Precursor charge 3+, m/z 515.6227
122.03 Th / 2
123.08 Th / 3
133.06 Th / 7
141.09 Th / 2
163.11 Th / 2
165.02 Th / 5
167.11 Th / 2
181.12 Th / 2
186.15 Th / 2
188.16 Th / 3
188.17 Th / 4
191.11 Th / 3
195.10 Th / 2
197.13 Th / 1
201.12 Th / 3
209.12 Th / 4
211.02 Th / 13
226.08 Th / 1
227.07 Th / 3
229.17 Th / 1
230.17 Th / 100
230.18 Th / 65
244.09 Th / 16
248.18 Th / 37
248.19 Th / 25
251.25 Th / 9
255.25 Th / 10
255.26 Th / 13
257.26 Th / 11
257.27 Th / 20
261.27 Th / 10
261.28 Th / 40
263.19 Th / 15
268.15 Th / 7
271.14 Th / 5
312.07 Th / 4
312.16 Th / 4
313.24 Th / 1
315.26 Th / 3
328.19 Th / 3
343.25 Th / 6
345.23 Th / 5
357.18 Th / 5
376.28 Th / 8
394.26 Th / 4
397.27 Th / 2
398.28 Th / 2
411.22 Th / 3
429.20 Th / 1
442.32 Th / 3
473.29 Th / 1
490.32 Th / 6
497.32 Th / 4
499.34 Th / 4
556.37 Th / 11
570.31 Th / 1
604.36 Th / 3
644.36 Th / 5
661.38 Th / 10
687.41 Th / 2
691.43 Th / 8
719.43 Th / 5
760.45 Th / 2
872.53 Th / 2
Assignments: 376.28 is y1 +K[TMT6plex], 490.32 is y2 +N, 604.36 is y3 +N, 661.38 is y4 +G, 760.45 is y5 +V, 244.09 is b2 +DQ, 357.18 is b3 +I, 473.29 is y2-NH3, 644.36 is y4-NH3, 226.08 is b2-H2O, 227.07 is b2-NH3, 230.17 is cleaved tag
Best match: DQIVDLTVGNNK[TMT6plex], 0.90
Mods: a TMT 6/10/11-plex tag on K12
Chemical formula: C63[13C]4H114N17[15N]O23
Calculated monoisotopic mass: 1543.8409 Da
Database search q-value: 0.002
Neutral mass: 1543.846 Da
Stretches of unproven order: D1-Q2, V4-T7

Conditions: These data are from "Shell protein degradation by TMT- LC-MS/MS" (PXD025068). Organism(s): Spondylus gaederopus. Conditions of this sample: material: shell powder; extract: intracrystalline proteins, acid-soluble and acid-insoluble matrix combined; treatment: artificial ageing by heating at 110 °C; tmt channels: heating times 0, 1, 2, 4, 8, 16, 24, 48, 96, 240 h plus blank. enzyme=trypsin. Measurements were performed with Q Exactive HF as the instrument.